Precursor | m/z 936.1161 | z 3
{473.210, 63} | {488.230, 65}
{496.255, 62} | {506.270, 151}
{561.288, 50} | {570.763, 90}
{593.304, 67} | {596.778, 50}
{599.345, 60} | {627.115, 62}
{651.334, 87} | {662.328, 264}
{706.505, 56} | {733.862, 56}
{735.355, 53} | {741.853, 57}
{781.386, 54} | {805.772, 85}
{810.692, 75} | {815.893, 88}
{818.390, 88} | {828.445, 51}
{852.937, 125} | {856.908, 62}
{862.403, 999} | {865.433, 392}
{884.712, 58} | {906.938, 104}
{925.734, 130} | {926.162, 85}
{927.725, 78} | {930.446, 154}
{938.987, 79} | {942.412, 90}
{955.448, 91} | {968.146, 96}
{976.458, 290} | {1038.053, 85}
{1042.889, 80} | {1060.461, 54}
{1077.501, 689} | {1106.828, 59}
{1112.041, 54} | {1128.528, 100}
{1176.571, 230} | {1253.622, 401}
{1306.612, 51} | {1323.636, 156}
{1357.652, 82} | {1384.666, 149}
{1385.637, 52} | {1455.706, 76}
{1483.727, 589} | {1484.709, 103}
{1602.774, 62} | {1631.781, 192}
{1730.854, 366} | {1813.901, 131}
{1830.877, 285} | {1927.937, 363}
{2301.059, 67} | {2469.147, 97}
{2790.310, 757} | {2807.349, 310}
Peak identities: {"b3": 496.255, "y4": 506.270, "b9++": 570.763, "b4": 593.304, "y12++": 662.328, "b13++": 815.893, "b14-NH3++": 856.908, "y8": 862.403, "b14++": 865.433, "b15-H2O++": 906.938, "p-NH3+++": 930.446, "y9": 976.458, "y10-NH3": 1060.461, "y10": 1077.501, "y11": 1176.571, "b10": 1253.622, "y12-NH3": 1306.612, "y12": 1323.636, "b11": 1384.666, "b12": 1483.727, "b15-NH3": 1813.901, "b15": 1830.877, "b16-NH3": 1927.937, "b20": 2301.059, "b22": 2469.147}
Suggested sequence: YFK(+57.02)PGMPFDLMVFVTNPDGSPAYR
Reliability: 0.45
Alternatives: (+57.02)-YFKPGMPFDLMVFVTNPDGSPAYR (0.20); anything else (0.35)
Too few site-determining ions to place the modification firmly.
Observed mass: 2805.326 Da

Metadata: Organism(s): Homo sapiens. Proteolysis was carried out with trypsin. Analysis was carried out on maXis.